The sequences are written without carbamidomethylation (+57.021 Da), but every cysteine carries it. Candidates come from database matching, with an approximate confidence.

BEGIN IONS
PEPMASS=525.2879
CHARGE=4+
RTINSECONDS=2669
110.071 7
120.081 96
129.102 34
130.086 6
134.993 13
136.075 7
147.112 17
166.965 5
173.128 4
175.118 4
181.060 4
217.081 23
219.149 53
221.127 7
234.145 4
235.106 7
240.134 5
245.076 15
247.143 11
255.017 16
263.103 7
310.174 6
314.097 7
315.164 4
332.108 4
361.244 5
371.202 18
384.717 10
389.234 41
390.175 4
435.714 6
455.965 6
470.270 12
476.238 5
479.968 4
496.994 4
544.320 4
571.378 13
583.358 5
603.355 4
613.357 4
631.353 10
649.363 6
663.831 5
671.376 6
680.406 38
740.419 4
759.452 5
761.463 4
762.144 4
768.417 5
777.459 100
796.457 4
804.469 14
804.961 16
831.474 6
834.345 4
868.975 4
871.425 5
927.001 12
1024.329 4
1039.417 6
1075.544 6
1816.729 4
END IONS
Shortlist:
1) VFDESLNFQKIPPLVHSK, probability 99%
Mods: none; Chemical formula: C98H152N24O27; Share of listed intensity explained: 71%; Stretches of unproven order: V1-F2, S5-I11
Assignments:
  147.112 y1
  234.145 y2
  371.202 y3
  470.270 y4
  583.358 y5
  680.406 y6
  777.459 y7
  389.234 y7^2
  804.469 y14^2
  868.975 y15^2
  247.143 b2
  129.102 y1-18
  130.086 y1-17
  759.452 y7-18
  219.149 a2
  217.081 internal ES
  235.106 internal FD-28
  245.076 internal DE
  263.103 internal FD
  314.097 internal DES-18
  315.164 internal SLN
  332.108 internal DES
  390.175 internal NFQ
  544.320 internal PPLVH
  631.353 internal PPLVHS
  110.071 immonium H
  120.081 immonium F

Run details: Taxon: Homo sapiens. Cleavage enzyme: trypsin. Fragmentation mode: HCD.